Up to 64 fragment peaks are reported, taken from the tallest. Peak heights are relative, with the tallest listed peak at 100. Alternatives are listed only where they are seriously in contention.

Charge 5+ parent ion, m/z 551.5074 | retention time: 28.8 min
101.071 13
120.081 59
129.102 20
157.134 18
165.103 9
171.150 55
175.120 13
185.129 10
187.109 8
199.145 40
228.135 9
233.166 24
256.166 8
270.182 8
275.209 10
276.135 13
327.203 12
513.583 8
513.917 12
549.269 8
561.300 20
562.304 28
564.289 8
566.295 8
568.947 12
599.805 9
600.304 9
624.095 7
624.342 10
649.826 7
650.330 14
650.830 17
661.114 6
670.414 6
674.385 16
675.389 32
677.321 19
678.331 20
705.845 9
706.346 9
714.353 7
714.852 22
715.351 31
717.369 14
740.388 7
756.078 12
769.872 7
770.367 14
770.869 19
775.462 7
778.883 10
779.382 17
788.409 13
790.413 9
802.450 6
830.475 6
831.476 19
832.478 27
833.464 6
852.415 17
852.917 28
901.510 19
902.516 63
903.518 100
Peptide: LFGAVSSKDIAEALERQHQIAVDKK [uncertain, 60%]
Fragment matches:
275.209 → y2
756.078 → y20^3
129.102 → y1-H2O
187.109 → y3-NH3^2
233.166 → a2
101.071 → Q immonium
120.081 → F immonium

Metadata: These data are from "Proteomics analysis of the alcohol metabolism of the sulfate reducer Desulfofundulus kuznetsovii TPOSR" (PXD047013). The sample material stems from Desulfofundulus sp. TPOSR. Experimental condition: strain: TPOSR (DSM 110707); genome: GCF_011393055.1; material: cells; treatment: lactate (20 mM) as electron donor; time: mid-exponential phase. Enzymatic digestion was performed using trypsin. MS2 spectra: HCD, acquired on Orbitrap Exploris 480.